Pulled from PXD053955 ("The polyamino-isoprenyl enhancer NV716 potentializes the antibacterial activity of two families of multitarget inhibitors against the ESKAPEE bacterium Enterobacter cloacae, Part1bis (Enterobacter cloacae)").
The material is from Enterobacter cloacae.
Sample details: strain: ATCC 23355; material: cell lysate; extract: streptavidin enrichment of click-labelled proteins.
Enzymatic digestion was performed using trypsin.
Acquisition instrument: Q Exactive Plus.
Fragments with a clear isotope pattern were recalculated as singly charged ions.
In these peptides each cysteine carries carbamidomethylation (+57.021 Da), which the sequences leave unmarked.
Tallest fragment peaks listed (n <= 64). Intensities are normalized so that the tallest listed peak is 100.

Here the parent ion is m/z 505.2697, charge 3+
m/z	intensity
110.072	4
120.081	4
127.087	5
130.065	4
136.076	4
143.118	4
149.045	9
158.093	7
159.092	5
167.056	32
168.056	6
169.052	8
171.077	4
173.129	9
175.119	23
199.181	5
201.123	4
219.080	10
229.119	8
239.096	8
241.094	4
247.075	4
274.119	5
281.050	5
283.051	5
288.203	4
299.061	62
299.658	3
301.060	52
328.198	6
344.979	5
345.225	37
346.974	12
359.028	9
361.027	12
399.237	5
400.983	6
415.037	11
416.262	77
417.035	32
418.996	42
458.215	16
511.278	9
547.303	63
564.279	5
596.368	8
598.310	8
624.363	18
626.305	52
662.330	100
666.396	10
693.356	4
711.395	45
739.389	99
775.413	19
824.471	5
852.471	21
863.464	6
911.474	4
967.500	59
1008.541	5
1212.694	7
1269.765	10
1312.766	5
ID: DWRPALLDMAGLR (0.99)
PTMs: none
Monoisotopic mass: 1512.7871 Da
Error: +0.1 ppm
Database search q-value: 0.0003
Neutral mass: 1512.787 Da
Explained peaks: 175.119 (y1) | 288.203 (y2) | 345.225 (y3) | 416.262 (y4) | 547.303 (y5) | 662.330 (y6) | 775.413 (y7) | 1212.694 (y11) | 458.215 (b3) | 626.305 (b5) | 739.389 (b6) | 852.471 (b7) | 967.500 (b8) | 158.093 (y1-NH3) | 328.198 (y3-NH3) | 399.237 (y4-NH3) | 274.119 (a2) | 598.310 (a5) | 711.395 (a6) | 201.123 (int LD-CO) | 219.080 (int DM-CO) | 229.119 (int LD) | 247.075 (int DM) | 511.278 (int WRPA) | 159.092 (imm. W)